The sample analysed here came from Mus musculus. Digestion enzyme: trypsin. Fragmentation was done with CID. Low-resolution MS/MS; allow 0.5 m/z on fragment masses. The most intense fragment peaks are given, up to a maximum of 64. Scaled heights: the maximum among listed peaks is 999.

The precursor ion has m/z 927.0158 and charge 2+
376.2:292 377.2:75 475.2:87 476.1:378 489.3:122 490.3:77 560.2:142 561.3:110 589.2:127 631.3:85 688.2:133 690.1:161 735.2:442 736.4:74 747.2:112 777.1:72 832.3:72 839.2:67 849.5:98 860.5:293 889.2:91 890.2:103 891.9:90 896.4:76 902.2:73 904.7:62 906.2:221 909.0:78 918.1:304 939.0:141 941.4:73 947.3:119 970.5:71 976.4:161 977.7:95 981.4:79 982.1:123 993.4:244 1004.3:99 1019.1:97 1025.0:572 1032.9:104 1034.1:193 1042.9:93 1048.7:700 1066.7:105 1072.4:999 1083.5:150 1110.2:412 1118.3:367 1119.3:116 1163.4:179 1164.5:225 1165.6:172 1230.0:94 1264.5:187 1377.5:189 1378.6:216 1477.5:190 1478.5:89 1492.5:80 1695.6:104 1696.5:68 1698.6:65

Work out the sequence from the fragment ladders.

The precursor ion at m/z 927.0158 carries charge 2+, so its neutral mass is 1852.017 Da.

The y series is read from the C-terminus and starts from water plus a proton (19.018):
y1 376.2: +357.2 = K(+229.16)
y2 475.2: +99.0 = V
y4 735.2: +260.0 = perhaps E + M, or F + L/I, or L/I + M(+15.99), or P + Y (order unknown)
y5 849.5: +114.3 = N
y6 906.2: +56.7 = G
y7 993.4: +87.2 = S
y9 1163.4: +170.0 = perhaps A + V, or G + L/I (order unknown)
y10 1264.5: +101.1 = T
y11 1377.5: +113.0 = L/I
y12 1492.5: +115.0 = D
Step from the last y ion to MH+: 360.5 = M with the terminal +229.16

b series | from N-terminus | start H+ (1.007):
b2 476.1: +475.1 = perhaps D + M, or F + V, or M(+15.99) + V, after taking off the terminal +229.16 (order unknown)
b3 589.2: +113.1 = L/I
b4 690.1: +100.9 = T
b5 747.2: +57.1 = G
b6 860.5: +113.3 = L/I
b7 947.3: +86.8 = S
b8 1004.3: +57.0 = G
b9 1118.3: +114.0 = N
b11 1378.6: +260.3 = perhaps E + M, or F + L/I, or L/I + M(+15.99), or P + Y (order unknown)
b12 1477.5: +98.9 = V
Last b -> MH+ - H2O (whole peptide): 357.5 = K(+229.16)

Partial sequence: [+229.1629]-MDLTGLSGN[260.3 Da]VK[+229.1629]. I and L are not distinguished.

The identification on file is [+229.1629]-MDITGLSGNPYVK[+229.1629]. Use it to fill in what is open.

PY accounts for the 260.3 gap (calc. 260.116).
The peptide's calculated mass is 1852.017 Da.

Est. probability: 99%
Fragment matches: {"376.2": "y1", "377.2": "y1 13C", "475.2": "y2", "476.1": "b2", "589.2": "b3", "690.1": "b4", "735.2": "y4", "736.4": "y4 13C", "747.2": "b5", "849.5": "y5", "860.5": "b6", "889.2": "y6-NH3", "906.2": "y6", "918.1": "precursor-H2O 2+", "947.3": "b7", "976.4": "y7-NH3 or a8", "993.4": "y7", "1004.3": "b8", "1118.3": "b9", "1119.3": "b9 13C", "1163.4": "y9", "1264.5": "y10", "1377.5": "y11", "1378.6": "b11", "1477.5": "b12", "1478.5": "b12 13C", "1492.5": "y12"}